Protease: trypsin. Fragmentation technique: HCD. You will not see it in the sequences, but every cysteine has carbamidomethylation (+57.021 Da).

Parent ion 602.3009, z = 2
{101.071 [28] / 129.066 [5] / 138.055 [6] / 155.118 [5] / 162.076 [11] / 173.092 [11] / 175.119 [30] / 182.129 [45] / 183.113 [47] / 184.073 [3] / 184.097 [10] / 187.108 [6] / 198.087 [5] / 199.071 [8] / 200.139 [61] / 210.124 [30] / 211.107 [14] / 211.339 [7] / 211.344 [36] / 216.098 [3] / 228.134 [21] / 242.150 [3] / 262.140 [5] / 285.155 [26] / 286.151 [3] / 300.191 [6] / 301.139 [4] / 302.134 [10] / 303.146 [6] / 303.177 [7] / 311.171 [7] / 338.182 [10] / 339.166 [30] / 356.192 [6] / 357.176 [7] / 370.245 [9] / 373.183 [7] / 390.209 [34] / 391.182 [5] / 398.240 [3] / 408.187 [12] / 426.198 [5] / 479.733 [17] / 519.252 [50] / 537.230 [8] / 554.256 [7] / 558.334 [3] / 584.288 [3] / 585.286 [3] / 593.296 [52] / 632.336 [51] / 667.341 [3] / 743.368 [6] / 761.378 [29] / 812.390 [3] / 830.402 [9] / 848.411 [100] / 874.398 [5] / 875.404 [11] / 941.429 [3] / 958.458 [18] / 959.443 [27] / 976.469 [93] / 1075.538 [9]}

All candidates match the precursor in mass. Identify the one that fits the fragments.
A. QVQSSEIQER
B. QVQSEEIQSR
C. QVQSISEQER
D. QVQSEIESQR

Candidate D.

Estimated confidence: 0.99
Peaks accounted for: 848.411: y7; 976.469: y8; 200.139: a2; 593.296: precursor-H2O²⁺; 632.336: y5; 519.252: y4; 390.209: y3; 339.166: b3-NH3; 210.124: b2-H2O; 175.119: y1; 761.378: y6; 101.071: a1; 959.443: y8-NH3; 228.134: b2; 958.458: y8-H2O; 479.733: y8-H2O²⁺; 211.107: b2-NH3; 338.182: b3-H2O; 830.402: y7-H2O; 1075.538: y9; 373.183: y3-NH3; 554.256: b5-H2O; 303.177: y2; 743.368: y6-H2O; 356.192: b3; 198.087: internal-QS-H2O; 426.198: b4-NH3; 667.341: b6-H2O; 216.098: internal-QS; 286.151: y2-NH3